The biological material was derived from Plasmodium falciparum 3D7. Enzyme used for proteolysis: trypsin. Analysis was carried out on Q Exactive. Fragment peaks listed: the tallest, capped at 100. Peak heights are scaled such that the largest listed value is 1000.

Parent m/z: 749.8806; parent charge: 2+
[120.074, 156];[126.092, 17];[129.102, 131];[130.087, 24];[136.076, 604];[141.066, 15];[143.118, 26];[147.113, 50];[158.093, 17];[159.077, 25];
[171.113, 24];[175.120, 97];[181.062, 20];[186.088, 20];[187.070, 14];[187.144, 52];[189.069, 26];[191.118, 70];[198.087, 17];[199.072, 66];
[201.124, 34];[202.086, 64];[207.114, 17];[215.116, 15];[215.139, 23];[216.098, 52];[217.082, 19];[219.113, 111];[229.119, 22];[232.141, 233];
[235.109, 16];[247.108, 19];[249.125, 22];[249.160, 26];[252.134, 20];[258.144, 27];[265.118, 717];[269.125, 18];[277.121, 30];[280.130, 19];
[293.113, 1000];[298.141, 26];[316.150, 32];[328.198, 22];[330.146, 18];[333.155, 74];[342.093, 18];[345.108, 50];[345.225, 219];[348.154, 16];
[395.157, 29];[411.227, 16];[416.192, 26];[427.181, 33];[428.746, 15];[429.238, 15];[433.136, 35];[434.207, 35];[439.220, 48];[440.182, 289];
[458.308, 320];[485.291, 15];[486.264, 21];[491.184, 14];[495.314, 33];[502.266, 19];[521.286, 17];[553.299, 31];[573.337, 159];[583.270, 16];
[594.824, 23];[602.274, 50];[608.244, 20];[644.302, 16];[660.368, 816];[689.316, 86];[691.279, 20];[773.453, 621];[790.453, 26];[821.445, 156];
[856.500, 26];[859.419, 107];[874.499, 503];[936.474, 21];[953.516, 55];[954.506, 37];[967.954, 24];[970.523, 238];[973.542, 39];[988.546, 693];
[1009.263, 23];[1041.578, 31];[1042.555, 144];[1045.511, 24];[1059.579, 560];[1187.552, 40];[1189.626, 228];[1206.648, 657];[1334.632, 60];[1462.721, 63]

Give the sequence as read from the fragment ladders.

Converting the precursor at m/z 749.8806 (2+) to neutral mass gives 1497.747 Da.

Stepping through the y ions from the C-terminus, beginning from water plus a proton (19.018):
y1 175.120: +156.102 = R
y2 232.141: +57.021 = G
y3 345.225: +113.084 = L/I
y4 458.308: +113.083 = L/I
y5 573.337: +115.029 = D
y6 660.368: +87.031 = S
y7 773.453: +113.085 = L/I
y8 874.499: +101.046 = T
y9 988.546: +114.047 = N
y10 1059.579: +71.033 = A
y11 1206.648: +147.069 = F
Step from the final y ion to the whole peptide (MH+): 292.11 = a gap that could be E + Y

Reading from the N-terminal end, the b series starts at a proton (1.007):
b2 293.113: +292.106 = a gap that could be E + Y
b3 440.182: +147.069 = F

Combined: [292.106]FANTLSDLLGR. These steps give only the mass of each gap. Leu and Ile weigh the same, so both are written L.

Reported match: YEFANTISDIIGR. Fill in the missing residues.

YE weighs 292.106, for the gap of 292.106.
Peptide mass: 1497.746 Da (calculated).

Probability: 99%
Peak annotations:
m/z 136.076: Y immonium
m/z 143.118: IG-CO internal
m/z 158.093: y(1)-NH3
m/z 171.113: IG internal
m/z 175.120: y(1)
m/z 186.088: AN internal
m/z 187.144: TI-CO internal
m/z 191.118: FA-CO internal
m/z 198.087: NT-H2O internal
m/z 201.124: IS internal
m/z 215.116: y(2)-NH3
m/z 215.139: TI internal
m/z 216.098: NT internal
m/z 219.113: FA internal
m/z 229.119: DI internal
m/z 232.141: y(2)
m/z 249.125: EF-CO internal
m/z 265.118: a(2)
m/z 277.121: EF internal
m/z 293.113: b(2)
m/z 298.141: ISD-H2O internal
m/z 316.150: ISD internal
m/z 328.198: y(3)-NH3
m/z 330.146: EFA-H2O internal
m/z 333.155: FAN internal
m/z 345.225: y(3)
m/z 348.154: EFA internal
m/z 428.746: y(8)-H2O²⁺
m/z 429.238: y(8)-NH3²⁺
m/z 434.207: FANT internal
m/z 440.182: b(3)
m/z 458.308: y(4)
m/z 486.264: y(9)-NH3²⁺
m/z 521.286: y(10)-H2O²⁺
m/z 573.337: y(5)
m/z 594.824: y(11)-H2O²⁺
m/z 660.368: y(6)
m/z 773.453: y(7)
m/z 874.499: y(8)
m/z 970.523: y(9)-H2O
m/z 988.546: y(9)
m/z 1041.578: y(10)-H2O
m/z 1042.555: y(10)-NH3
m/z 1059.579: y(10)
m/z 1189.626: y(11)-NH3
m/z 1206.648: y(11)